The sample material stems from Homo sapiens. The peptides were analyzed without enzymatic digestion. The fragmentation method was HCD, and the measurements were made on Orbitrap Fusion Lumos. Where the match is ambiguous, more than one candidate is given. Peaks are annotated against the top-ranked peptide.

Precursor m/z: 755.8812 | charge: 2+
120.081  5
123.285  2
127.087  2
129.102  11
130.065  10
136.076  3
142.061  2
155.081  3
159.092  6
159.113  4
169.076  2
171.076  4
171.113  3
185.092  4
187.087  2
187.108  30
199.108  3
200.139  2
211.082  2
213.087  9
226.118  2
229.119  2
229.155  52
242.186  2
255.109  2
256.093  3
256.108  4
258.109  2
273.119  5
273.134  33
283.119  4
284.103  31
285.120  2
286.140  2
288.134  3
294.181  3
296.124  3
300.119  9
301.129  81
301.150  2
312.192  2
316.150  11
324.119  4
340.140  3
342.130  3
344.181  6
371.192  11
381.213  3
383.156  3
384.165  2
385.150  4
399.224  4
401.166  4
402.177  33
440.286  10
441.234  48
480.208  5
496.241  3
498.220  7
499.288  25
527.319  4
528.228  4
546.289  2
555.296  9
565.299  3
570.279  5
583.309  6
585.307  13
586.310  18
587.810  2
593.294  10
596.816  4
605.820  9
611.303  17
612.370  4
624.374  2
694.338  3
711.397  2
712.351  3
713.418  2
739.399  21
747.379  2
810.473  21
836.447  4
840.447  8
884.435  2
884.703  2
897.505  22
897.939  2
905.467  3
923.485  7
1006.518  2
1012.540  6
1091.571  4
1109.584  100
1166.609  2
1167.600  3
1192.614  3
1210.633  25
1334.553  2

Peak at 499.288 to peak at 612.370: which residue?
Difference 113.082, in line with leucine or isoleucine (L/I) (residue mass 113.084).

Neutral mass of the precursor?
1509.748 Da, i.e. (m/z − 1.00728) × 2.

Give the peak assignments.
1109.58 = y11 | 301.13 = b2 | 273.13 = a2 | 402.18 = b3 | 284.10 = b2-NH3 | 187.11 = y2 | 499.29 = y5 | 1210.63 = y12 | 897.51 = y9 | 810.47 = y8 | 611.30 = int PDSPTI | 371.19 = y4 | 440.29 = int PTIK | 300.12 = int PDS | 213.09 = int PD | 605.82 = y12²⁺ | 555.30 = y11²⁺ | 498.22 = int PDSPT | 1012.54 = y10 | 159.09 = imm. W | 385.15 = b3-NH3 | 399.22 = int SPTI | 612.37 = y6 | 1091.57 = y11-H2O | 283.12 = b2-H2O | 185.09 = int SP | 401.17 = int TPDS | 596.82 = y12-H2O²⁺ | 294.18 = int PTI-H2O | 288.13 = int WT | 1192.61 = y12-H2O | 199.11 = int TP | 171.11 = int TP-CO | 312.19 = int PTI | 384.17 = b3-H2O | 242.19 = int IK | 286.14 = int SPT | 624.37 = int PTIKPS | 546.29 = y11-H2O²⁺ | 713.42 = y7

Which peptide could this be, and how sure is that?
NWTPDSPTIKPSPA - 99%